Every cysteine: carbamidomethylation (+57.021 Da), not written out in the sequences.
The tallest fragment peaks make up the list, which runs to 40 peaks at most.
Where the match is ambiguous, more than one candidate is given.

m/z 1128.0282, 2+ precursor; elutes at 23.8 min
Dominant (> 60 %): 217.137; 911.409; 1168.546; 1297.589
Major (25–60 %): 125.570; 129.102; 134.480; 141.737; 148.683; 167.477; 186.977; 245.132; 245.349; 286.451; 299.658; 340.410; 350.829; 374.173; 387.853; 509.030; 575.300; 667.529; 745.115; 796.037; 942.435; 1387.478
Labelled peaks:
911.409 y_8
1168.546 y_10 +KE
1297.589 y_11 +E
245.132 b_2 +MI
374.173 b_3 +E
129.102 y_1-18
217.137 a_2
Candidate sequences:
1. MIEENKNVEKEYGQEETGK (strong)
Formula: C94H151N25O37S
Explained intensity: 35%
Bonds covered: 5 of 18
Order not fixed by the main ion series: M1-I2, E4-V8, K10-E11, Y12-K19

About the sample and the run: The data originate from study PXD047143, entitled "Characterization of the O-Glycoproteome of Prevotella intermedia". Origin (species): Prevotella intermedia ATCC 25611 = DSM 20706. The sample: strain: ATCC 25611. The proteins had been digested by trypsin. Measurements were performed with Orbitrap Fusion Lumos as the instrument.